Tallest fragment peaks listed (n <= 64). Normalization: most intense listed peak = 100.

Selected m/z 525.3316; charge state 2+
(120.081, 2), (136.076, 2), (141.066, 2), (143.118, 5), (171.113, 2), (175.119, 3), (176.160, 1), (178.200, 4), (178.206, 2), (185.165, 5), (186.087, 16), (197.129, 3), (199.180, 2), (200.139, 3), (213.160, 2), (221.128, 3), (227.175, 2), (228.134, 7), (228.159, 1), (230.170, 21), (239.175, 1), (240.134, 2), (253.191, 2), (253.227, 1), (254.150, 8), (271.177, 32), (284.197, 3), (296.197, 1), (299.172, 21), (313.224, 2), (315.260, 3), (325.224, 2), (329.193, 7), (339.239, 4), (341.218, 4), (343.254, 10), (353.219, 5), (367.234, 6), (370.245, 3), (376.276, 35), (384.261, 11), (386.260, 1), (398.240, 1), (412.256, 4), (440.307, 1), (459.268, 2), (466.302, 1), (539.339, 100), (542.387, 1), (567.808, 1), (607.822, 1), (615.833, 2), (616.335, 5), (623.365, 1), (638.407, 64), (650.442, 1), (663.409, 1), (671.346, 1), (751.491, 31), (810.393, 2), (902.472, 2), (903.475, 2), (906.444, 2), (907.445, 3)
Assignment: AGGLLVYK[+229.1629]
Posterior probability: 0.98
Not ruled out: n/a
Molecular formula: C47[13C]4H85N10[15N]O12 | Monoisotopic mass: 1048.6484 Da | Mass error: +0.3 ppm | Cleavages seen: 5 of 7 | From protein: Alpha-N-acetylglucosaminidase (Naglu, O88325) | Protein positions: 592-599 | Species: Mus musculus | Measured neutral mass: 1048.649 Da
Fragment ions: 136.076 imm(Y), 143.118 int(GL-CO), 171.113 int(GL), 185.165 int(LV-CO), 186.087 b3, 199.180 int(LL-CO), 213.160 int(LV), 227.175 int(LL), 228.134 int(GGL), 230.170 cleaved tag, 271.177 a4, 284.197 int(GLL), 299.172 b4, 341.218 int(GGLL), 376.276 y1, 384.261 a5, 412.256 b5, 539.339 y2, 638.407 y3, 751.491 y4

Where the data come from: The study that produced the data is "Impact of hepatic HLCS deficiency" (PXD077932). Organism: Mus musculus. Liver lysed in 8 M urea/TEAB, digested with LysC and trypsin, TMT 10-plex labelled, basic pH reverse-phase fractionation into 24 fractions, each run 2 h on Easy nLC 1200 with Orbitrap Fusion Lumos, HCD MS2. Conditions of this sample: run type: fraction series; material: liver; genotype: Hlcs floxed; time: 24 h fasted; tmt mix: eGFP-injected control and iCre-injected Hlcs liver knockout; fraction: 4. The protease used was trypsin. Measured on Orbitrap Fusion Lumos (HCD).